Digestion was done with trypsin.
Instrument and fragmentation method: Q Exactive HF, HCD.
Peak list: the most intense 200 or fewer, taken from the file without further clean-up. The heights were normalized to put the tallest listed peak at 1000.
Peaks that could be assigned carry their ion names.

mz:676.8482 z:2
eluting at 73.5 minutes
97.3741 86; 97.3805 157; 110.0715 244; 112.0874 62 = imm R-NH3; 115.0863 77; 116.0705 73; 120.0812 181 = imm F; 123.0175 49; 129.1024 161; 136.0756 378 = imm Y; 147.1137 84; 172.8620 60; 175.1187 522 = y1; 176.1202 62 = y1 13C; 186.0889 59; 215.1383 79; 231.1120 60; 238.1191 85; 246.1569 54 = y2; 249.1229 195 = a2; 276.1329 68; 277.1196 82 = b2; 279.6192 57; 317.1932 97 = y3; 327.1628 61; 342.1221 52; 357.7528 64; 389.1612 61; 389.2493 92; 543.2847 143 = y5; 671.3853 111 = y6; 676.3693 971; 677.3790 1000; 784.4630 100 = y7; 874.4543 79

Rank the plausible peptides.
* EFYEIKPEAAR: 99%

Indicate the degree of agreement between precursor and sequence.
Calculated m/z: 676.8459; error: +3.4 ppm.

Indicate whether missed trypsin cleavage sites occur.
None were missed.

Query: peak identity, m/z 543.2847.
The annotation at m/z 543.2847 is y5, which stands for the last 5 residues (PEAAR), charge 1+.

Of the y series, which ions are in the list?
y1, y2, y3, y5, y6 and y7.